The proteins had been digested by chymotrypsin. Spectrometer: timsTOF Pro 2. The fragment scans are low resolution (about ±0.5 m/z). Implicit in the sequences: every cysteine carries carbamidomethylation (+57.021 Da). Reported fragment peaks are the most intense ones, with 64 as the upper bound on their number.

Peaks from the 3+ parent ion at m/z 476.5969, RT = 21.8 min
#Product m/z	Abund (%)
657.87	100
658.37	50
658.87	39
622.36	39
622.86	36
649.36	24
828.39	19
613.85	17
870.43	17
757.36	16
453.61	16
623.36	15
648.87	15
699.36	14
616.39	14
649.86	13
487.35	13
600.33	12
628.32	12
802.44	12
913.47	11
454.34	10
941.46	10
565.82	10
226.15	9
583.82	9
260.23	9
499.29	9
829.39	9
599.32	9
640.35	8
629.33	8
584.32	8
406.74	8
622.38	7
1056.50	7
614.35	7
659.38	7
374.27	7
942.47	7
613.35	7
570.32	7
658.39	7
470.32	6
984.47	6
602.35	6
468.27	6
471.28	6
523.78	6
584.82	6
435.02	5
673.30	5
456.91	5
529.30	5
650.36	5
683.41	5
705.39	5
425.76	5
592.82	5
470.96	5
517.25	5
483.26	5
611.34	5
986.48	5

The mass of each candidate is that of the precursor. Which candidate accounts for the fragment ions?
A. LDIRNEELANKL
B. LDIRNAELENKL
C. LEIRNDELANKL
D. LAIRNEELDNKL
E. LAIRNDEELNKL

The peptide is LAIRNDEELNKL (E).

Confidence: firm, 99%
Fragment ions: 260.23 y2; 374.27 y3; 406.74 b7++; 454.34 b4; 470.32 y4-NH3; 487.35 y4; 565.82 y9++; 599.32 y5-NH3; 616.39 y5; 622.36 y10++; 648.87 b11++ or y11-H2O++; 657.87 y11++; 683.41 b6; 941.46 b8; 942.47 b8 13C